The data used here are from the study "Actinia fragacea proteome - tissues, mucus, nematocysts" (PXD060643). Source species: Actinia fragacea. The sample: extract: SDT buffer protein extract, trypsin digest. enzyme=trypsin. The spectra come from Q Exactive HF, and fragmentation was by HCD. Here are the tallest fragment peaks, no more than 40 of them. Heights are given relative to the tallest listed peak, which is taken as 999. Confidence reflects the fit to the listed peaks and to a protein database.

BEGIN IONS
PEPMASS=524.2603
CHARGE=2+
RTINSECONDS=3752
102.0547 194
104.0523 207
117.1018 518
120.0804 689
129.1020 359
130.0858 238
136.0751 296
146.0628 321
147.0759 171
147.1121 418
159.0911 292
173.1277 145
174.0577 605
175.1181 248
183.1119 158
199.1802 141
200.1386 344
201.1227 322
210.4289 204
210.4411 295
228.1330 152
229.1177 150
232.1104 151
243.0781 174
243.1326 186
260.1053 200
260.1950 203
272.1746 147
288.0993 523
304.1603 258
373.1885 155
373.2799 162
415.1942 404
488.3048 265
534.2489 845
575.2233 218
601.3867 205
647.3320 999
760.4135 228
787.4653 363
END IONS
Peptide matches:
  (+42.01)-MNILTEER - very strong, 99%
PTMs: acetylation on the N-terminus; Chemical formula: C43H74N12O16S; Explained intensity: 47%; Cleavages seen: 6 of 7; Protein: Phosphoserine phosphatase (LOC116296211, A0A6P8HXD5); Neutral mass: 1046.506 Da; Residues the ladder does not order: T5-E6
Matched peaks: 647.3320 y5, 534.2489 y4, 174.0577 b1, 288.0993 b2, 415.1942 y3-H2O, 200.1386 internal-NI-CO, 146.0628 a1, 304.1603 y2, 175.1181 y1, 760.4135 y6, 104.0523 imm. M, 260.1053 a2, 102.0547 imm. E, 373.1885 a3, 228.1330 internal-NI